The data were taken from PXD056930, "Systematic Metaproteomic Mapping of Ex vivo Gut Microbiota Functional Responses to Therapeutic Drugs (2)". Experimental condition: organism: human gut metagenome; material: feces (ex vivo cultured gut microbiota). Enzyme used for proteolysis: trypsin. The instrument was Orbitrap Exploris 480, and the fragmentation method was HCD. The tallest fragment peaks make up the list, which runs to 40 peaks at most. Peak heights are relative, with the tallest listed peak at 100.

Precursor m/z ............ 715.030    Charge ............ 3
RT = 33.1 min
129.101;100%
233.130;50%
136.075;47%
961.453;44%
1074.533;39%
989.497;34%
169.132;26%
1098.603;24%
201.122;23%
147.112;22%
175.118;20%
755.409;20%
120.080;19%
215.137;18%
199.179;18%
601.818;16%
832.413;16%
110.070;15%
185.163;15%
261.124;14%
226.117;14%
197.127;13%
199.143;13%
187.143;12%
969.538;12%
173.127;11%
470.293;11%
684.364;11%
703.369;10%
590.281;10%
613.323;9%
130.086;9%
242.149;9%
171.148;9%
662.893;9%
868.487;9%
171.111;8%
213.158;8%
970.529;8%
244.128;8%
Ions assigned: 110.07 immonium H, 129.10 y1-H2O, 130.09 y1-NH3, 147.11 y1, 197.13 b2-CH4SO, 226.12 internal GSV-H2O, 233.13 a2, 244.13 internal GSV, 261.12 b2, 613.32 y5, 684.36 y6, 755.41 y7, 868.49 y8, 969.54 y9, 989.50 y19-H2O++
Possible peptides:
1. M[Oxidation]IGSVINGEEQTIAAHEVTK (confidence 90%)
Modified residues: oxidation on M1 | Elemental formula: C90H151N25O33S | Share of listed intensity explained: 43% | Bond coverage: 7 of 19 | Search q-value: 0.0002 | Neutral mass: 2142.068 Da
Another precursor seems to contribute: DLKIEELAEGTGR, 2+, precursor 715.88. Ions: 175.12 y1, 470.29 b4, 703.37 y7, 832.41 y8, 961.45 y9, 1074.53 y10